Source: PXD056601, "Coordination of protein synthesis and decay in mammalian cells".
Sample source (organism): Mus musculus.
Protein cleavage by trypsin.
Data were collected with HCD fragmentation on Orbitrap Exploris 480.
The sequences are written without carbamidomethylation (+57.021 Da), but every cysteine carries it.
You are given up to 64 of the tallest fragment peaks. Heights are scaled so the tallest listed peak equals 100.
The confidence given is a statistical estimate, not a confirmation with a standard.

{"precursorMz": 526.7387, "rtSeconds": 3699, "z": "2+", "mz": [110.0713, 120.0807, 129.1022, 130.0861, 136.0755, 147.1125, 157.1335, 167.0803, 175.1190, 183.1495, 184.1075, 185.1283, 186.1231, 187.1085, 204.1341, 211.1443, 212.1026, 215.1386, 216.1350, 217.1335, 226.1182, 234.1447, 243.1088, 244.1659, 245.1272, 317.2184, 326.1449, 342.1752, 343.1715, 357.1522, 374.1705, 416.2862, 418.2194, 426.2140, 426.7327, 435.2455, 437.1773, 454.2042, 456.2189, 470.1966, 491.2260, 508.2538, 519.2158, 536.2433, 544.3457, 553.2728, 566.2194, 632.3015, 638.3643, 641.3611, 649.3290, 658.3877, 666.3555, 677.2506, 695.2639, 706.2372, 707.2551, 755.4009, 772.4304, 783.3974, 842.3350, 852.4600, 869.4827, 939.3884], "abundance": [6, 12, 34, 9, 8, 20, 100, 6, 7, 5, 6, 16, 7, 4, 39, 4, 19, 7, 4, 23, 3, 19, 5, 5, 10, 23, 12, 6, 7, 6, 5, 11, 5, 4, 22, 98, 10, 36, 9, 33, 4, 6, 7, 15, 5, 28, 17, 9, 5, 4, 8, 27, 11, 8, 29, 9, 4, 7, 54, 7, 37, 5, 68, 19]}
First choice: IPFEGCDSK
Assignment confidence: 99%
Runners-up: none found
Modified residues: only the fixed ones
Chemical formula: C45H69N11O16S
Monoisotopic mass: 1051.4644 Da
Bonds covered: 6 of 8
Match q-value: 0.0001
Protein match: Mixed lineage kinase domain-like protein (Mlkl, Q9D2Y4)
Protein positions: 397-405
Species: Mus musculus
Order taken from the database: G5-D7
Fragment ions: imm. F (120.0807), y1-H2O (129.1022), y1-NH3 (130.0861), y1 (147.1125), a2 (183.1495), b2 (211.1443), y2-H2O (216.1350), y2 (234.1447), PFE internal (374.1705), y8^2+ (470.1966), y5 (566.2194), y6-H2O (677.2506), y6 (695.2639), y7 (842.3350), y8 (939.3884)